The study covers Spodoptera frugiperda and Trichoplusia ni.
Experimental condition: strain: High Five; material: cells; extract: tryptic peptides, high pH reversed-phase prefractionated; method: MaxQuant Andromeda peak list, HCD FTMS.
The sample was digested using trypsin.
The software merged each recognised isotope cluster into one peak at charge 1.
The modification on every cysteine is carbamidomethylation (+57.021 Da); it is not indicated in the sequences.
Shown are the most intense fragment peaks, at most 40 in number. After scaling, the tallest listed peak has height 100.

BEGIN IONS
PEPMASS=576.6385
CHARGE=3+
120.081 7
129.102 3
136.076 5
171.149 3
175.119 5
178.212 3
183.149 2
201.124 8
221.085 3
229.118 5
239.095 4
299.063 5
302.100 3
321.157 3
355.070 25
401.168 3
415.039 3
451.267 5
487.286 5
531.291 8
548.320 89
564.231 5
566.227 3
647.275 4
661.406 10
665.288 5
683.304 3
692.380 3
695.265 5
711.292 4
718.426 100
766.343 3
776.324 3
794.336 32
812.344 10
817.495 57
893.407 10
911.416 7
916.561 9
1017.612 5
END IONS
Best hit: VEGDYFTVVGLPLYR
Conf.: 99%
Alternatives: n/a
Modifications: none | Calculated mass: 1726.8930 Da | Error: +0.4 ppm | Bond coverage: 11 of 14 | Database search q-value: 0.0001 | Observed mass: 1726.894 Da | Order not fixed by the main ion series: V1-E2, G3-D4, L13-Y14
Annotated peaks:
120.081 → imm(F)
136.076 → imm(Y)
175.119 → y1
201.124 → a2
229.118 → b2
302.100 → internal-EGD
321.157 → y2-17
401.168 → b4
451.267 → y3
531.291 → y4-17
548.320 → y4
564.231 → b5
661.406 → y5
718.426 → y6
794.336 → b7-18
812.344 → b7
817.495 → y7
893.407 → b8-18
911.416 → b8
916.561 → y8
1017.612 → y9